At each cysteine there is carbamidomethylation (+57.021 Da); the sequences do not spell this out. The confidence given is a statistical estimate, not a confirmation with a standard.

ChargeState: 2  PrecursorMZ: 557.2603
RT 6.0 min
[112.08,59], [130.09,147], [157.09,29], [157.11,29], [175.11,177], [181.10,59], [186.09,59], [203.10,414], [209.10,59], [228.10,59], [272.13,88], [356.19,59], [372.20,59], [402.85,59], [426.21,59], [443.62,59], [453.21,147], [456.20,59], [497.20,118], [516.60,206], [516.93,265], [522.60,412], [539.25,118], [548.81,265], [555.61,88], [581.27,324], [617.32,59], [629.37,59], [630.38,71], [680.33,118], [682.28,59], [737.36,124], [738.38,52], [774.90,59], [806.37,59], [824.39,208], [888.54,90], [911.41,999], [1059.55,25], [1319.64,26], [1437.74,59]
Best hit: TTSSGVQYDR, 99%
Molecular formula: C45H72N14O19; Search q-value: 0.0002
Explained peaks: 203.10 [b2]; 272.13 [b3-H2O]; 453.21 [y3]; 581.27 [y4]; 680.33 [y5]; 737.36 [y6]; 806.37 [b8-H2O]; 824.39 [b8]; 911.41 [y8]

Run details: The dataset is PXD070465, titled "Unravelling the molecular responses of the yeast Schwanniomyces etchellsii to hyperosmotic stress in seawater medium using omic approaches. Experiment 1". Protein digestion was performed with trypsin. Mass spectrometer: TripleTOF 6600+.